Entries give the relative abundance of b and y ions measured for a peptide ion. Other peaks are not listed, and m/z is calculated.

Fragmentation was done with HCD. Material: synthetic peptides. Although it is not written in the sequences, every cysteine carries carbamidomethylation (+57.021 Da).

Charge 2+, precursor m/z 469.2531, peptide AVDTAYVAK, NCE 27
	147.113 ... 100 = y1
	171.113 ... 280 = b2
	218.150 ... 50 = y2
	286.140 ... 40 = b3
	317.218 ... 50 = y3
	387.187 ... 20 = b4
	480.282 ... 50 = y4
	551.319 ... 50 = y5
	621.288 ... 30 = b6
	652.366 ... 140 = y6
	767.393 ... 1000 = y7
	866.462 ... 20 = y8

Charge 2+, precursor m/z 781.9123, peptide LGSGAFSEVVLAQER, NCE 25
	171.113 ... 60 = b2
	175.119 ... 80 = y1
	258.145 ... 60 = b3
	304.162 ... 120 = y2
	315.166 ... 40 = b4
	386.203 ... 240 = b5
	432.220 ... 290 = y3
	503.257 ... 580 = y4
	533.272 ... 200 = b6
	616.341 ... 620 = y5
	620.304 ... 40 = b7
	696.859 ... 40 = y13(2+)
	715.410 ... 650 = y6
	725.370 ... 40 = y14(2+)
	749.346 ... 100 = b8
	814.478 ... 470 = y7
	848.415 ... 140 = b9
	943.521 ... 350 = y8
	947.483 ... 150 = b10
	1030.553 ... 1000 = y9
	1060.567 ... 80 = b11
	1131.604 ... 40 = b12
	1177.621 ... 670 = y10
	1248.658 ... 130 = y11
	1259.663 ... 20 = b13
	1305.680 ... 110 = y12
	1388.706 ... 20 = b14
	1392.712 ... 30 = y13
	1449.733 ... 40 = y14

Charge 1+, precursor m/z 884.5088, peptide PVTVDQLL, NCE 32
	197.128 ... 500 = b2
	298.176 ... 1000 = b3
	397.245 ... 350 = b4
	512.271 ... 860 = b5
	640.330 ... 570 = b6
	753.414 ... 380 = b7

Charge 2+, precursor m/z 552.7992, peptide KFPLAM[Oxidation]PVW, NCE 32
	205.097 ... 380 = y1
	276.171 ... 140 = b2
	279.176 ... 20 = b5(2+)
	304.166 ... 60 = y2
	352.694 ... 460 = b6(2+)
	373.223 ... 20 = b3
	401.218 ... 250 = y3
	486.307 ... 60 = b4
	548.254 ... 40 = y4
	557.345 ... 360 = b5
	704.380 ... 1000 = b6
	801.433 ... 20 = b7
	829.428 ... 60 = y7
	900.501 ... 290 = b8

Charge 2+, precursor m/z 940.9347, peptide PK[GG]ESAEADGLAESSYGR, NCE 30
	175.119 ... 70 = y1
	232.140 ... 130 = y2
	340.198 ... 730 = b2
	395.204 ... 110 = y3
	469.241 ... 510 = b3
	482.236 ... 130 = y4
	556.273 ... 170 = b4
	569.268 ... 450 = y5
	627.310 ... 310 = b5
	698.310 ... 210 = y6
	756.352 ... 320 = b6
	769.348 ... 380 = y7
	827.389 ... 180 = b7
	882.432 ... 80 = y8
	892.408 ... 200 = y16(2+)
	939.453 ... 1000 = y9
	942.416 ... 360 = b8
	999.438 ... 50 = b9
	1054.480 ... 440 = y10
	1112.522 ... 80 = b10
	1125.517 ... 560 = y11
	1183.559 ... 100 = b11
	1254.560 ... 430 = y12
	1312.602 ... 80 = b12
	1325.597 ... 240 = y13
	1412.629 ... 500 = y14
	1541.671 ... 530 = y15
	1783.809 ... 30 = y16

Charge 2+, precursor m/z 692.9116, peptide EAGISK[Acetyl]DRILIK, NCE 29
	147.113 ... 880 = y1
	201.087 ... 120 = b2
	258.108 ... 370 = b3
	260.197 ... 420 = y2
	506.775 ... 180 = b9(2+)
	507.819 ... 130 = y8(2+)
	563.317 ... 170 = b10(2+)
	592.872 ... 530 = y10(2+)
	628.390 ... 560 = y11(2+)
	642.466 ... 110 = y5
	757.493 ... 150 = y6
	1012.542 ... 140 = b9
	1014.631 ... 1000 = y8
	1125.626 ... 650 = b10
	1184.736 ... 290 = y10
	1238.710 ... 680 = b11

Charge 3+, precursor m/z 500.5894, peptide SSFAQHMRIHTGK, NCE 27
	147.113 ... 60 = y1
	175.071 ... 180 = b2
	204.134 ... 30 = y2
	305.182 ... 50 = y3
	322.140 ... 20 = b3
	393.177 ... 20 = b4
	421.737 ... 50 = y7(2+)
	442.241 ... 10 = y4
	473.222 ... 30 = b8(2+)
	490.266 ... 100 = y8(2+)
	554.296 ... 150 = y9(2+)
	589.814 ... 550 = y10(2+)
	598.293 ... 10 = b10(2+)
	648.817 ... 20 = b11(2+)
	663.348 ... 1000 = y11(2+)
	677.328 ... 50 = b12(2+)
	706.864 ... 200 = y12(2+)
	842.466 ... 10 = y7
	979.525 ... 20 = y8